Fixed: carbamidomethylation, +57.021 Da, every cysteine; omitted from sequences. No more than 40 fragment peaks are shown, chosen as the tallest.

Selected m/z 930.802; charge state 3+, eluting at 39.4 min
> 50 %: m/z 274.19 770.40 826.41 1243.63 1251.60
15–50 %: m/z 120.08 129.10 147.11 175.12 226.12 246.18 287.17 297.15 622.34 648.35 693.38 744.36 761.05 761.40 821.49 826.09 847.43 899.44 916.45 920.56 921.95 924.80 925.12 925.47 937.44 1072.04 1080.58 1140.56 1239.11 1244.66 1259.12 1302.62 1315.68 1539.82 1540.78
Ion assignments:
147.11  y1 +K
246.18  y2 +V
693.38  y6
821.49  y7 +K
920.56  y8 +V
1080.58  y9 +C
1243.63  y10 +Y
622.34  y10++
1539.82  y14
770.40  y14++
1072.04  y19++
1140.56  y20++ +H
648.35  b7
1251.60  b12
129.10  y1-H2O
761.40  y14-H2O++
826.41  y15-NH3++
297.15  b4-H2O
924.80  precursor-H2O+++
925.12  precursor-NH3+++
226.12  internal PGA
120.08  immonium F
Candidate sequences:
  SGGIPVHLETMEPGAAYCVKAQTFVK (highly likely)
PTMs: only the fixed ones
Calculated monoisotopic mass: 2789.3881 Da
Matched intensity: 60%

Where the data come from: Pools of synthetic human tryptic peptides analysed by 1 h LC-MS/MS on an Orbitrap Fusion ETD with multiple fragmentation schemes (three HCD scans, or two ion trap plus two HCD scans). Sample conditions: run type: standard. Precursors were fragmented using HCD. The peptides are synthetic standards.